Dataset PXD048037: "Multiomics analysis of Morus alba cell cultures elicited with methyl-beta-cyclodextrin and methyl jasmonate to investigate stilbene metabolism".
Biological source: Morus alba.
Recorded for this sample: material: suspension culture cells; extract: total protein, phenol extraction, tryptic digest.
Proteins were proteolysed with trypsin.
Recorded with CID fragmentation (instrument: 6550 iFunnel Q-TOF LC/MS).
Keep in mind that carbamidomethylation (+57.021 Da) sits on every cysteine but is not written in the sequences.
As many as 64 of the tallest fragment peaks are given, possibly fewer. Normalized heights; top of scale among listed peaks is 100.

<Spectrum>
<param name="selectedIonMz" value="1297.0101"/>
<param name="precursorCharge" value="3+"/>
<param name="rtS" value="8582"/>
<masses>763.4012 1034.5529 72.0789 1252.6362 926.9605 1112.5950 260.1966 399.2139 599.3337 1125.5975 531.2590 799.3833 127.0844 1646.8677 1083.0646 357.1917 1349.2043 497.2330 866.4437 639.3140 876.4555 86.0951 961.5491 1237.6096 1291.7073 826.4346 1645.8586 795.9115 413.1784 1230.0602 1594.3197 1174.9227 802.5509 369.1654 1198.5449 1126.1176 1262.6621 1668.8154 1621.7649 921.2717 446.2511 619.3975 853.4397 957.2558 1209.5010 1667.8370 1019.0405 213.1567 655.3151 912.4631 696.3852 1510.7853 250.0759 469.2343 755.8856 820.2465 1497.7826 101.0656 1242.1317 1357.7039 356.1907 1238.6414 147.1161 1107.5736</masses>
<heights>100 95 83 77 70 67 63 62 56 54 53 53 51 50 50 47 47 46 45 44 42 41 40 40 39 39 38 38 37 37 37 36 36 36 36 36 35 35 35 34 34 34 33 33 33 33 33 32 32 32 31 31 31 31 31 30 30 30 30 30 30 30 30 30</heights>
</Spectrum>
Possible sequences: unidentified
Measured neutral mass: 3888.008 Da